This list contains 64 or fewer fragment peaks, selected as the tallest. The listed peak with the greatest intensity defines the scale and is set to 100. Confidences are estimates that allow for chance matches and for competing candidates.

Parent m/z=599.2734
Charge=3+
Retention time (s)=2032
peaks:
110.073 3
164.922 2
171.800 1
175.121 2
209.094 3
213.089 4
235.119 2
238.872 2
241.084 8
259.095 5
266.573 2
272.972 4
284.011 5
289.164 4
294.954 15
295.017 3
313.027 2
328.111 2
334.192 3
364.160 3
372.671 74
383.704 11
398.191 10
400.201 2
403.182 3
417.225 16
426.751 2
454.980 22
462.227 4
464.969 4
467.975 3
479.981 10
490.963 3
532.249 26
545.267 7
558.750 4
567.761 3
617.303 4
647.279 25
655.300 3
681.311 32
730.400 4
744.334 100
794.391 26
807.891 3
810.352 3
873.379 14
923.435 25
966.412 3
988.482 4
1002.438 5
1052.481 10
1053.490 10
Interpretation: LM[+15.9949]HPDALEEPDDQNR
Certainty: secure, 99%
Theoretical neutral mass: 1794.7843 Da; Matched intensity: 76%; Protein: Low affinity immunoglobulin gamma Fc region receptor II-b (FCGR2B, P31994); Organism: Homo sapiens
Peak labels:
- 744.334: y6
- 372.671: y6++
- 681.311: b6
- 794.391: b7
- 532.249: y4
- 647.279: y5
- 923.435: b8
- 417.225: y3
- 873.379: y7
- 1053.490: b9 isotope
- 398.191: b3
- 1052.481: b9
- 241.084: internal EE-H2O
- 259.095: internal EE
- 289.164: y2
- 213.089: internal PD
- 988.482: b9-CH4SO
- 730.400: b7-CH4SO
- 462.227: b8++
- 334.192: b3-CH4SO
- 655.300: internal PDALEE
- 110.073: immonium H
- 364.160: y6-NH3++
- 400.201: y3-NH3
- 175.121: y1

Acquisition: Taxon: Homo sapiens. Spectra were acquired by HCD fragmentation.